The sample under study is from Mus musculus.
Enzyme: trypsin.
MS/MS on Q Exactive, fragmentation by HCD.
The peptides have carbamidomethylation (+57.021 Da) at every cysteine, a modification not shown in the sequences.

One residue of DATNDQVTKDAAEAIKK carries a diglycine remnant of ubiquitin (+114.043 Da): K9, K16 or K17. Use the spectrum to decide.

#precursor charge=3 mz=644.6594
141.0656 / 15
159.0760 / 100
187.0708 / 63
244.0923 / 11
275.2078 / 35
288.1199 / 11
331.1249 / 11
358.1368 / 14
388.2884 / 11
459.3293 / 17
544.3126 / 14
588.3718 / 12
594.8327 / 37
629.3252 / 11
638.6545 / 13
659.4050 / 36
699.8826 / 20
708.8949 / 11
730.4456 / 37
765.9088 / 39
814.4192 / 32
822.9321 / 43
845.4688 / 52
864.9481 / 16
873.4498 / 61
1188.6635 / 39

y6 at 659.4050, y7 at 730.4456 and y8 at 845.4688 can be explained by K9 but not by K16. Modification at K9 explains y6 at 659.4050, y7 at 730.4456 and y8 at 845.4688; modification at K17 does not. K9 bears the modification, and the peptide is DATNDQVTK(gg)DAAEAIKK.

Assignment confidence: very high
What each peak is:
a2	159.0760
b2	187.0708
DQ internal	244.0923
y2	275.2078
b3	288.1199
TND internal	331.1249
NDQ internal	358.1368
y3	388.2884
y4	459.3293
y9 2+	544.3126
y5	588.3718
y10 2+	594.8327
prec-H2O 3+	638.6545
y6	659.4050
y12-NH3 2+	699.8826
y7	730.4456
y13 2+	765.9088
y14-NH3 2+	814.4192
y14 2+	822.9321
y8	845.4688
y15-NH3 2+	864.9481
y15 2+	873.4498
y10	1188.6635